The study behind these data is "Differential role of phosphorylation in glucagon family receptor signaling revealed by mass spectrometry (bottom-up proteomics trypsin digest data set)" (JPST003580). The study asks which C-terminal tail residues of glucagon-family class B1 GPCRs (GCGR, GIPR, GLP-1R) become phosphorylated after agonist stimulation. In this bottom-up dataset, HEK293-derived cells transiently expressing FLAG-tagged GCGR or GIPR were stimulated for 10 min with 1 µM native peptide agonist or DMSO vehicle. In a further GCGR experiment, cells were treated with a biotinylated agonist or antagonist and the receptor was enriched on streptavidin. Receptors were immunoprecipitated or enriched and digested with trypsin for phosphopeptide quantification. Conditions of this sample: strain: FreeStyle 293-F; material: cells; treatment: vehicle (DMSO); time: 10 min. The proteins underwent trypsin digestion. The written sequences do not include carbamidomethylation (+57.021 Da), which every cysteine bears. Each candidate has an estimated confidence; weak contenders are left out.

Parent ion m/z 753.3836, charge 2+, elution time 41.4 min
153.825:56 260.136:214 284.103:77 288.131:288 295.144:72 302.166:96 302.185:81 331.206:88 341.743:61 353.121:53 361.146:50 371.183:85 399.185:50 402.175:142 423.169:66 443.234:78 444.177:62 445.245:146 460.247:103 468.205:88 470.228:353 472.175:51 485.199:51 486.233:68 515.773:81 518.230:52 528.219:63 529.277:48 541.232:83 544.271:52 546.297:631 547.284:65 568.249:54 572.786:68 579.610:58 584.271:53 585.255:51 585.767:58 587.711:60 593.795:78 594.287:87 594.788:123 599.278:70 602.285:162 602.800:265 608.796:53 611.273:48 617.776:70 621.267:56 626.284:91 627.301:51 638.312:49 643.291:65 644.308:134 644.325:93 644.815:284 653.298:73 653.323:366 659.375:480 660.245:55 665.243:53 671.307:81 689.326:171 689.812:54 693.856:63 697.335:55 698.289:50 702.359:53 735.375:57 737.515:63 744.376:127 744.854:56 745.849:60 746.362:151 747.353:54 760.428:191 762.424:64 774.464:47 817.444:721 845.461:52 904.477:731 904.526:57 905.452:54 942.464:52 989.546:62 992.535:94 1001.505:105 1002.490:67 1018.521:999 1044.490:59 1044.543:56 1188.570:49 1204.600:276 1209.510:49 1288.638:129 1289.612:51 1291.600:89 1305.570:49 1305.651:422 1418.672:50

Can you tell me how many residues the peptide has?
It has 14 residues.

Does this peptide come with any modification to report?
No reportable modification.

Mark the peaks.
260.14,internal TW-CO
288.13,internal TW
302.17,b3
331.21,y3
402.18,internal TWN
445.25,y4
470.23,b4-H2O
529.28,y5-NH3
546.30,y5
584.27,b5-H2O
585.26,b5-NH3
593.80,y11-H2O++
594.29,y11-NH3++
594.79,y11-NH3++ M+1
602.29,b5
602.80,y11++
644.33,y12-H2O++
644.82,y12-NH3++
653.32,y12++
659.38,y6
671.31,b6-H2O
689.33,b6
693.86,y13-H2O++
744.38,precursor-H2O++
760.43,y7
817.44,y8
904.48,y9
942.46,b9-H2O
1001.51,y10-NH3
1018.52,y10
1044.49,b10-NH3
1204.60,y11
1288.64,y12-NH3
1305.65,y12

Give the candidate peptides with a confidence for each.
TVTWNSGTLTNGVR (99%)